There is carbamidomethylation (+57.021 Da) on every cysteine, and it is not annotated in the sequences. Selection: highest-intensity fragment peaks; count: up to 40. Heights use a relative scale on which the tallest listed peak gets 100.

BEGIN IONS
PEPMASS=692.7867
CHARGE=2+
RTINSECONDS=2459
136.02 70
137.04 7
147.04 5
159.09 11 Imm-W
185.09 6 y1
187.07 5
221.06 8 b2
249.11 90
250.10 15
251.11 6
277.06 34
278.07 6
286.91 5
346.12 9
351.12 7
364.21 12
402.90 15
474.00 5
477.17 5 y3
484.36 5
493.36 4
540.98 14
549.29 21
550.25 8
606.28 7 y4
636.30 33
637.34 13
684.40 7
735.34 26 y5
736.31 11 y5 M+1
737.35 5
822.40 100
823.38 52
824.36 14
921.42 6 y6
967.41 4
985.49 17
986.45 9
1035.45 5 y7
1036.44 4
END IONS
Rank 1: YGENWEEYER[Label:13C(6)15N(4)]
Probability: 0.98
Also possible: none close
Calculated mass: 1383.5607 Da
Precursor error: -1.3 ppm
Bond coverage: 7 of 9
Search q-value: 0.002
Source protein: Delta(14)-sterol reductase ERG24 (ERG24, P32462)
Position in protein: 418-427
Neutral mass: 1383.559 Da
Order not shown by the fragments: Y1-G2, Y8-E9

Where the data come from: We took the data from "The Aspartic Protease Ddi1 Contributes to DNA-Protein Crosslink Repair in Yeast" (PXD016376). The sample was prepared from Saccharomyces cerevisiae. Sample details: material: chromatin fraction. Proteolytic enzyme: trypsin. The instrument was Orbitrap Fusion, and the fragmentation method was HCD. Fragment tolerance: 0.5 m/z.